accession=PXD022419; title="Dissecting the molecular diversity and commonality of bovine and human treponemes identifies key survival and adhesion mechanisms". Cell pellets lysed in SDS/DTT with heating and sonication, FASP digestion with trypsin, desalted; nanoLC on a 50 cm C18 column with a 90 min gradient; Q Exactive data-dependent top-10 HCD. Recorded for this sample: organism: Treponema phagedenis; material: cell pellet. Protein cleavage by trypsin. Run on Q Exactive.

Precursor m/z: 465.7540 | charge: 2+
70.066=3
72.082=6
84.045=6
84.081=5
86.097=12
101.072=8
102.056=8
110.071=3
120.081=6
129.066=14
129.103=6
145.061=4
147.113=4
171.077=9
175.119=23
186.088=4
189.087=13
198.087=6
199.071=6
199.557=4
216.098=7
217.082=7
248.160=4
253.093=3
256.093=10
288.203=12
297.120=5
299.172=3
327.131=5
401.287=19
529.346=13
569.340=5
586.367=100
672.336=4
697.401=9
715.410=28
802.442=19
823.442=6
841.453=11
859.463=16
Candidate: AGSEGQLLR
Estimated confidence: 99%
Formula: C38H67N13O14 | Precursor mass error: +0.4 ppm | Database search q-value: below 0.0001 | Stretches of unproven order: none
Identified fragments:
70.066=3 <unknown>
72.082=6 <unknown>
84.045=6 <Imm-E-H2O>
84.081=5 <unknown>
86.097=12 <Imm-L/I>
101.072=8 <a2>
102.056=8 <Imm-E>
110.071=3 <unknown>
120.081=6 <unknown>
129.066=14 <b2>
129.103=6 <unknown>
145.061=4 <int GS>
147.113=4 <unknown>
171.077=9 <unknown>
175.119=23 <y1>
186.088=4 <int GQ>
189.087=13 <int SE-CO>
198.087=6 <b3-H2O>
199.071=6 <int SE-H2O>
199.557=4 <unknown>
216.098=7 <b3>
217.082=7 <int SE>
248.160=4 <unknown>
253.093=3 <unknown>
256.093=10 <unknown>
288.203=12 <y2>
297.120=5 <unknown>
299.172=3 <int GQL>
327.131=5 <b4-H2O>
401.287=19 <y3>
529.346=13 <y4>
569.340=5 <y5-NH3>
586.367=100 <y5>
672.336=4 <unknown>
697.401=9 <y6-H2O>
715.410=28 <y6>
802.442=19 <y7>
823.442=6 <unknown>
841.453=11 <y8-H2O>
859.463=16 <y8>